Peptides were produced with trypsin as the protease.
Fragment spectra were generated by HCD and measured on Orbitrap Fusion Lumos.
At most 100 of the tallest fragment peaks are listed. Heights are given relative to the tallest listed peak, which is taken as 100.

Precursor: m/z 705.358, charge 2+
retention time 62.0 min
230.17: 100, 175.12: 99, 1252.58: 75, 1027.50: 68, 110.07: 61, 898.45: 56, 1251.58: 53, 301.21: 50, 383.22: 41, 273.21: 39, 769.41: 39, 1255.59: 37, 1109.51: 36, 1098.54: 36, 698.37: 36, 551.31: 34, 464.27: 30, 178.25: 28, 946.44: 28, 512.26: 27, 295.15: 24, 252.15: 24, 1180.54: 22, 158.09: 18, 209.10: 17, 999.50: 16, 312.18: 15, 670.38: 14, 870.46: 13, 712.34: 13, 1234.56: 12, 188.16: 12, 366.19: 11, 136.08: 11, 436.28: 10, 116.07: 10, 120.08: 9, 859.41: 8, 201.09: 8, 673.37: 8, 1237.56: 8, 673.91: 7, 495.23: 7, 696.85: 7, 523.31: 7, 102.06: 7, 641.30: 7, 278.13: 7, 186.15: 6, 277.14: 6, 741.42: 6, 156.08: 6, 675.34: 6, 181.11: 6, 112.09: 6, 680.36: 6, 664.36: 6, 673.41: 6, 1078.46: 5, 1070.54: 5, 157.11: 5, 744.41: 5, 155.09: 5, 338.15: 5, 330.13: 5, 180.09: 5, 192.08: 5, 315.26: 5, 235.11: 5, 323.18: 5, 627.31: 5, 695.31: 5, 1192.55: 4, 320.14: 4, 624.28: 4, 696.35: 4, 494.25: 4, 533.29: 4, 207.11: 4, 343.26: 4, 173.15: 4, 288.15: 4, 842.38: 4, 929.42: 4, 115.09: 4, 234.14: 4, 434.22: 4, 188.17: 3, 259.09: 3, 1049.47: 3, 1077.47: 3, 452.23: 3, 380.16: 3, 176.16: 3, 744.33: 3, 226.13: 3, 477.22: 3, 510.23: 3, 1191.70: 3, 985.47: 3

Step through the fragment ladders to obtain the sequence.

From precursor m/z 705.358 and charge 2+, the neutral mass comes to 1408.701 Da.

Reading the y ions from the C-terminus, with water plus a proton (19.018) as the start:
y1 175.12: +156.10 = R
y2 312.18: +137.06 = H
y3 383.22: +71.04 = A
y4 512.26: +129.04 = E
y5 641.30: +129.04 = E
y6 712.34: +71.04 = A
y7 859.41: +147.07 = F
y8 946.44: +87.03 = S
y9 1109.51: +163.07 = Y
Difference between MH+ and the last y ion: 300.20 = A with the terminal +229.16

b ladder as read from the N-terminus, with a proton (1.007) as the base:
b1 301.21: +300.20 = A with the terminal +229.16
b2 464.27: +163.06 = Y
b3 551.31: +87.04 = S
b4 698.37: +147.06 = F
b5 769.41: +71.04 = A
b6 898.45: +129.04 = E
b7 1027.50: +129.05 = E
b8 1098.54: +71.04 = A
Last b ion to MH+ minus water: 293.16 = perhaps H + R (order unknown)

Answer: the peptide is [+229.1629]-AYSFAEEAHR, with calculated mass 1408.694 Da.

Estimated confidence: 0.99
Annotation: 102.06 [imm(E)] | 110.07 [imm(H)] | 112.09 [imm(R-NH3)] | 120.08 [imm(F)] | 136.08 [imm(Y)] | 157.11 [y1-H2O] | 158.09 [y1-NH3] | 175.12 [y1] | 181.11 [internal AH-CO] | 201.09 [internal AE] | 207.11 [internal SF-CO] | 209.10 [internal AH] | 230.17 [intact tag] | 235.11 [internal SF] | 259.09 [internal EE] | 273.21 [a1] | 295.15 [y2-NH3] | 301.21 [b1] | 312.18 [y2] | 320.14 [internal EAH-H2O] | 330.13 [internal AEE] | 338.15 [internal EAH] | 366.19 [y3-NH3] | 383.22 [y3] | 436.28 [a2] | 464.27 [b2] | 494.25 [y4-H2O] | 495.23 [y4-NH3] | 512.26 [y4] | 523.31 [a3] | 533.29 [b3-H2O] | 551.31 [b3] | 624.28 [y5-NH3] | 641.30 [y5] | 670.38 [a4] | 680.36 [b4-H2O] | 695.31 [y6-NH3] | 696.35 [precursor-H2O(2+)] | 696.85 [precursor-NH3(2+)] | 698.37 [b4] | 712.34 [y6] | 741.42 [a5] | 769.41 [b5] | 842.38 [y7-NH3] | 859.41 [y7] | 870.46 [a6] | 898.45 [b6] | 929.42 [y8-NH3] | 946.44 [y8] | 999.50 [a7] | 1027.50 [b7] | 1070.54 [a8] | 1098.54 [b8] | 1109.51 [y9]